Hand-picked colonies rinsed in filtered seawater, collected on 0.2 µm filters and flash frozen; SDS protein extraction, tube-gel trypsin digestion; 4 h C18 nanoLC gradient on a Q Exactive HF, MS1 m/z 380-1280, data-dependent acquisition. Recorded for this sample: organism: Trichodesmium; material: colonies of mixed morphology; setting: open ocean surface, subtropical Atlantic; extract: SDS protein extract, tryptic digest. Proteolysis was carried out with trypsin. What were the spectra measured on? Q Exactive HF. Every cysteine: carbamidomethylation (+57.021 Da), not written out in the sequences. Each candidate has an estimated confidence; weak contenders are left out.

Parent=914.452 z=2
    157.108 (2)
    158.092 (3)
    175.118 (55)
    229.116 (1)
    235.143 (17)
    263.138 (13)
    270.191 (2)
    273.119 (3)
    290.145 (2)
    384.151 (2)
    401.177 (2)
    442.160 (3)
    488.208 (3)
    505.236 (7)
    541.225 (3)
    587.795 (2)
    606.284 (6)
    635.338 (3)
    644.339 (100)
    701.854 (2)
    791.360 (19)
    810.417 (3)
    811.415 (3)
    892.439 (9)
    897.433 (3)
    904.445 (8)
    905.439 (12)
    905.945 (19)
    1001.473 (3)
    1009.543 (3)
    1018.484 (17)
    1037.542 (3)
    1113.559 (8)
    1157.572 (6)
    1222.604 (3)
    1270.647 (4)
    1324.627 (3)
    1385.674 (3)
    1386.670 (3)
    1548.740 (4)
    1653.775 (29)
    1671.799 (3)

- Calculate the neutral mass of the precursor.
  Using (m/z − 1.00728) × 2, the mass is 1826.889 Da.

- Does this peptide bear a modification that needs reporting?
  No reportable modification.

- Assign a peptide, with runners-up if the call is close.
  VYYDLRNLGQTSQDR
Certainty: very high, 99%

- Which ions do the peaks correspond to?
  y1-H2O: 157.108
y1-NH3: 158.092
y1: 175.118
DL internal: 229.116
a2: 235.143
b2: 263.138
LR internal: 270.191
y2-NH3: 273.119
y2: 290.145
y3-NH3: 401.177
YYD internal: 442.160
y4-NH3: 488.208
y4: 505.236
b4: 541.225
y10^2: 587.795
y5: 606.284
y11-H2O^2: 635.338
y11^2: 644.339
y12^2: 701.854
y7: 791.360
b6: 810.417
b6 iso1: 811.415
y8: 904.445
p-H2O^2: 905.439
p-NH3^2: 905.945
y9-NH3: 1001.473
a8: 1009.543
y9: 1018.484
b8: 1037.542
y10-NH3: 1157.572
b10: 1222.604
y11-NH3: 1270.647
y12-NH3: 1385.674
y12-NH3 iso1: 1386.670
y13-NH3: 1548.740
b14: 1653.775